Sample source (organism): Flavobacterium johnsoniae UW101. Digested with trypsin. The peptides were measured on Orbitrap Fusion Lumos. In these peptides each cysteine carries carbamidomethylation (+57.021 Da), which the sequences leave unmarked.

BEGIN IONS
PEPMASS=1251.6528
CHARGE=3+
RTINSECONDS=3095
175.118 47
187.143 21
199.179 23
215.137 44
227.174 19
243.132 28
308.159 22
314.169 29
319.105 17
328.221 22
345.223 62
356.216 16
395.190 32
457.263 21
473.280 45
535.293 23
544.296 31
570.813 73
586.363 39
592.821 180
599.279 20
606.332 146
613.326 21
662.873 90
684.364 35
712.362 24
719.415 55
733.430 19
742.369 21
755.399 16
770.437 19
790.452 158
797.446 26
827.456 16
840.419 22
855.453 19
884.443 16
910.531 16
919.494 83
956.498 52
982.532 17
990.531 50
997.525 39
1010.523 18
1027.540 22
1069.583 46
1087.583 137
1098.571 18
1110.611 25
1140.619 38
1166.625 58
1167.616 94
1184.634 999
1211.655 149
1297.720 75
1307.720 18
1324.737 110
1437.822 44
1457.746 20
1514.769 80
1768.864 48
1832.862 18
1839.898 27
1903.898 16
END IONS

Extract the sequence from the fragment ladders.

A precursor at m/z 1251.6528 with charge 3+ means a neutral mass of 3751.937 Da.

y fragments, read from the C-terminus, starting with one water and one proton (19.018):
y1 175.118: +156.100 = R
y3 345.223: +170.105 = maybe A + V, or G + L/I; order not shown
y4 473.280: +128.057 = Q
y5 586.363: +113.083 = L/I
y6 733.430: +147.067 = F
y7 790.452: +57.022 = G
y8 919.494: +129.042 = E
y9 990.531: +71.037 = A
y10 1087.583: +97.052 = P
y11 1184.634: +97.051 = P
y12 1297.720: +113.086 = L/I
y13 1457.746: +160.026 = C(+57.02)
y14 1514.769: +57.023 = G
y ion 1832.862: +318.093 = a gap, not read here
y ion 1903.898: +71.036 = A
Difference between MH+ and the last y ion: 1849.05 = a gap, not read here

b ladder (N-terminus first), start = proton (1.007):
b2 215.137: +214.130 = maybe L/I + T; order not shown
b3 328.221: +113.084 = L/I
b4 457.263: +129.042 = E
b ion 770.437: +313.174 = a gap, not read here
b ion 827.456: +57.019 = G
b ion 956.498: +129.042 = E
b ion 1069.583: +113.085 = L/I
b ion 1140.619: +71.036 = A
b ion 1211.655: +71.036 = A
b ion 1324.737: +113.082 = L/I
b ion 1437.822: +113.085 = L/I

Given the precursor mass, the b ion at 1437.822 and the y ion at 1903.898 break bonds that are 412.23 apart: a gap, not read here

Sequence with mass gaps: [214.130 Da]LE[313.174 Da]GELAALL[412.23 Da]A[318.093 Da]GCLPPAEGFLQ[170.105 Da]R. Mass does not tell L from I, so L stands for either.

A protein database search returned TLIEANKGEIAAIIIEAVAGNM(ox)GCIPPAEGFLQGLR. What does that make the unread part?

Gap 214.130 -> TL (214.132)
Gap 313.174 -> ANK (313.175)
Gap 412.23 -> IEAV (412.232)
Gap 318.093 -> GNM(ox) (318.100)
Gap 170.105 -> GL (170.106)
The peptide's calculated mass is 3751.964 Da.

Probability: 99%
Fragment ions: 175.118 [y(1) +R], 345.223 [y(3) +GL], 473.280 [y(4) +Q], 586.363 [y(5) +L], 733.430 [y(6) +F], 790.452 [y(7) +G], 919.494 [y(8) +E], 990.531 [y(9) +A], 1087.583 [y(10) +P], 544.296 [y(10)++], 1184.634 [y(11) +P], 592.821 [y(11)++], 1297.720 [y(12) +I], 1457.746 [y(13) +C], 1514.769 [y(14) +G], 1832.862 [y(17) +GNM(ox)], 1903.898 [y(18) +A], 215.137 [b(2) +TL], 328.221 [b(3) +I], 457.263 [b(4) +E], 770.437 [b(7) +ANK], 827.456 [b(8) +G], 956.498 [b(9) +E], 1069.583 [b(10) +I], 535.293 [b(10)++], 1140.619 [b(11) +A], 570.813 [b(11)++], 1211.655 [b(12) +A], 606.332 [b(12)++], 1324.737 [b(13) +I], 662.873 [b(13)++], 1437.822 [b(14) +I], 719.415 [b(14)++], 1166.625 [y(11)-H2O], 1167.616 [y(11)-NH3], 1768.864 [y(17)-CH4SO], 1839.898 [y(18)-CH4SO], 1307.720 [b(13)-NH3], 187.143 [a(2)], 199.179 [internal LI-CO], 227.174 [internal LI], 243.132 [internal IE], 314.169 [internal IEA], 319.105 [internal GNM(ox)], 356.216 [internal LIE], 395.190 [internal PPAE], 599.279 [internal PPAEGF]